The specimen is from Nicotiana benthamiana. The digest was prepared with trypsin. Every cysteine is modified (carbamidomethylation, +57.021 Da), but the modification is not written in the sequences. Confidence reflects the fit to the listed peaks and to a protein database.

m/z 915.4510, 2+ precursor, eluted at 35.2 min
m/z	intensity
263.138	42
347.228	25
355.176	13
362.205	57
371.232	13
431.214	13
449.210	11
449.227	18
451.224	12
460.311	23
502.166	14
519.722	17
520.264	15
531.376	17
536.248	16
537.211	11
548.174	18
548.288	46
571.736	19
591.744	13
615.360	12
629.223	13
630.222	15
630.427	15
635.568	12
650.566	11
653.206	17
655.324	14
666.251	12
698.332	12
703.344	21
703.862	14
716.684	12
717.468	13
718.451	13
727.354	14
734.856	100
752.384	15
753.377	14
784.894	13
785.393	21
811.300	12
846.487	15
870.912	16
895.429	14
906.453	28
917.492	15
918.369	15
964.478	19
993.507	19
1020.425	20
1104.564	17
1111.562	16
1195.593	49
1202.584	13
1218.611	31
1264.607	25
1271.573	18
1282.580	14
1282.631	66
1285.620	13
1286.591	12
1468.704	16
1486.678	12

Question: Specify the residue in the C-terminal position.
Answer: K (lysine).

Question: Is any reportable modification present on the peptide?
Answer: Yes, this peptide carries oxidation on M8.

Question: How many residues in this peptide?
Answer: 16 residues.

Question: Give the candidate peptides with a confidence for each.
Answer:
1) YVVWSSDM[+15.9949]ESVALLSK | 99%

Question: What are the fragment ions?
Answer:
y3: 347.228
y4: 460.311
y6: 630.427
y8: 846.487
y11: 1195.593
y12: 1282.631
y13: 1468.704
y13(2+): 734.856
b2: 263.138
b3: 362.205
b4: 548.288
y12-18: 1264.607
precursor-18(2+): 906.453
int SVAL: 371.232